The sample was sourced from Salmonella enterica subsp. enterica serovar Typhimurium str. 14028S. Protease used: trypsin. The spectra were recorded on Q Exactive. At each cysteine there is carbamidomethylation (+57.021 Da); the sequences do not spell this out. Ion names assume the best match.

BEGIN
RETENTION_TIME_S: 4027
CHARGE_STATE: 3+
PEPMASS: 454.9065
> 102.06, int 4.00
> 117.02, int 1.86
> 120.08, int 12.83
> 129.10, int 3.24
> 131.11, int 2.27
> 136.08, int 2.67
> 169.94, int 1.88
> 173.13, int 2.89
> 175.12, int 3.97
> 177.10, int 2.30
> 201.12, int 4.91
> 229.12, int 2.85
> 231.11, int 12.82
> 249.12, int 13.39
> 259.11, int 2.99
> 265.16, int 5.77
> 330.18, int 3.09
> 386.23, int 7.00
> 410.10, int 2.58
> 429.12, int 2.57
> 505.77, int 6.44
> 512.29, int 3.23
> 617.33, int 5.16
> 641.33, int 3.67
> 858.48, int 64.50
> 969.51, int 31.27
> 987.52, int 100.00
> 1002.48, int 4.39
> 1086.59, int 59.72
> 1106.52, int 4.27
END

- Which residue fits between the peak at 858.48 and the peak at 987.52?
  A residue mass of 129.04, that of glutamate (E), matches the observed gap of 129.04.

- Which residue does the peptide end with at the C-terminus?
  R, that is, arginine.

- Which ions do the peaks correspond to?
  102.06 = a1, 120.08 = imm F, 173.13 = internal SL-CO, 175.12 = y1, 201.12 = internal SL, 229.12 = internal VE, 249.12 = a2, 259.11 = b2-H2O, 265.16 = y4 2+, 386.23 = y6 2+, 512.29 = y4-NH3, 617.33 = y10 2+, 641.33 = y5-NH3, 858.48 = y7, 969.51 = y8-H2O, 987.52 = y8, 1086.59 = y9

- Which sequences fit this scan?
  EFVESLETPRR (confident)

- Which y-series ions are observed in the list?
  y1, y4, y6, y7, y8, y9 and y10.

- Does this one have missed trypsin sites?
  n = 1; after R10.